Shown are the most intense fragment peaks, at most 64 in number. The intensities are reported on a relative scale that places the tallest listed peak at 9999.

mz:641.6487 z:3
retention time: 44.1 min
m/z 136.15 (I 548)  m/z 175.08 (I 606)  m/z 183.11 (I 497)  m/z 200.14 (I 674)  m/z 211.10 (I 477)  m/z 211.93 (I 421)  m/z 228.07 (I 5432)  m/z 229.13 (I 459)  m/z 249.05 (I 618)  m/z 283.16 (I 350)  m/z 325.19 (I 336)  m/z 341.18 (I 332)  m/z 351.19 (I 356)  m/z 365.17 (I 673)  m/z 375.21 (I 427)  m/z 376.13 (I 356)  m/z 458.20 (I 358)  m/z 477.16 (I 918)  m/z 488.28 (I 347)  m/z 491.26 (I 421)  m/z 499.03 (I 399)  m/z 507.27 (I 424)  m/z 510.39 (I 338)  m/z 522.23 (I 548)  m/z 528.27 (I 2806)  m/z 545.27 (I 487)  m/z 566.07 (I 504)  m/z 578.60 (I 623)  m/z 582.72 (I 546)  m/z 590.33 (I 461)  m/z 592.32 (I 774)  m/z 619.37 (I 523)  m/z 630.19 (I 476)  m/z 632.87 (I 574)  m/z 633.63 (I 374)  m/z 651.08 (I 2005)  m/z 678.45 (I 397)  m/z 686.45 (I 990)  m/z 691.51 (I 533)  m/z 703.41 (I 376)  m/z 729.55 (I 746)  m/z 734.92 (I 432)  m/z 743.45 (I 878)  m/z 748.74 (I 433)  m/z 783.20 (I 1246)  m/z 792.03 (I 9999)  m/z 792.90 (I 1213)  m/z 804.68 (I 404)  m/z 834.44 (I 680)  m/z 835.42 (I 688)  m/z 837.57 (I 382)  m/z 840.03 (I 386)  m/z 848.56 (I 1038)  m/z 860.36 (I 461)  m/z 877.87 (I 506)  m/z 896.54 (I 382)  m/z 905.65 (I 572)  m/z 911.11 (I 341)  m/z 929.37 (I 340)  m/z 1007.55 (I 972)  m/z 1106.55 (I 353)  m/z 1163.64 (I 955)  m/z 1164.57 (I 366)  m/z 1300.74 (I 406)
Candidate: INIPNAHGVFMHDTNSR
Chance of being right: 0.99
Mods: none; Molecular formula: C82H127N27O25S; Calculated monoisotopic mass: 1921.9217 Da; Explained intensity: 61%; Bond coverage: 13 of 16; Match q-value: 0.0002; Protein: L,D-transpeptidase family protein (KEC54_08040, A0A1P8QIM4); Organism: Methylorubrum extorquens; Precursor neutral mass: 1921.924 Da
Annotated peaks: 175.08 -> y1; 200.14 -> a2; 228.07 -> b2; 341.18 -> b3; 477.16 -> y4; 528.27 -> y14(3+); 592.32 -> y5; 651.08 -> y11(2+); 686.45 -> y12(2+); 729.55 -> y6; 743.45 -> y13(2+) or b7-NH3; 783.20 -> y14-H2O(2+); 792.03 -> y14(2+); 848.56 -> y15(2+); 860.36 -> y7; 905.65 -> y16(2+); 1007.55 -> y8; 1106.55 -> y9; 1163.64 -> y10; 1164.57 -> y10 isotope; 1300.74 -> y11

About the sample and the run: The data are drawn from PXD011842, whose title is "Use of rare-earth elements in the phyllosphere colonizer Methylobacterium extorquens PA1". Sample organism: Methylorubrum extorquens PA1. Recorded for this sample: strain: PA1; material: bacterial cells. Enzyme: trypsin. The peptide ions were fragmented by HCD; the mass spectrometer was Orbitrap Fusion. Low-resolution MS/MS; allow 0.5 m/z on fragment masses.